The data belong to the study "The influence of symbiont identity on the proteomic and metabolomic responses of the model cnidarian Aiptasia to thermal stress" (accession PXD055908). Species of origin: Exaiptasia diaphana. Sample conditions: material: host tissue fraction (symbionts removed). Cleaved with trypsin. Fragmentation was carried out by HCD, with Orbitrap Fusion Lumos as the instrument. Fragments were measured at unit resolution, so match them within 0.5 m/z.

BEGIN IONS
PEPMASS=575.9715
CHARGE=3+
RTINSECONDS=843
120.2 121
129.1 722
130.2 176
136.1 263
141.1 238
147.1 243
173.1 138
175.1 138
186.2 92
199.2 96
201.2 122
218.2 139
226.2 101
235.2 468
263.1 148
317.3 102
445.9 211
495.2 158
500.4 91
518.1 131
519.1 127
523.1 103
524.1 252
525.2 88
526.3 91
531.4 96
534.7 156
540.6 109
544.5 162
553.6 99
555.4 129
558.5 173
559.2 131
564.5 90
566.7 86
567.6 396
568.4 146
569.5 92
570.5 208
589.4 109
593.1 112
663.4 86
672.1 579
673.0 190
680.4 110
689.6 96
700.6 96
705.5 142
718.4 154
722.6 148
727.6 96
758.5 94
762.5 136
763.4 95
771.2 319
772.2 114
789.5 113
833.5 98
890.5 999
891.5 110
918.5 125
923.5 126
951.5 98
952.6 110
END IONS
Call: [Carbamidomethyl]-KPTPGAAKEEEVDVAK - moderate, 70%; alternatively K[Carbamidomethyl]PTPGAAKEEEVDVAK - very low, 5%
Localization is not certain.
Precursor neutral mass: 1724.893 Da
Assigned peaks for the first candidate: [(129.1, "y1-18"), (672.1, "y13^2"), (771.2, "y15^2"), (524.1, "y9^2"), (147.1, "y1"), (722.6, "y14^2"), (705.5, "b13^2"), (218.2, "y2"), (918.5, "y8"), (789.5, "y7"), (680.4, "b7"), (317.3, "y3"), (531.4, "y5"), (186.2, "b1")]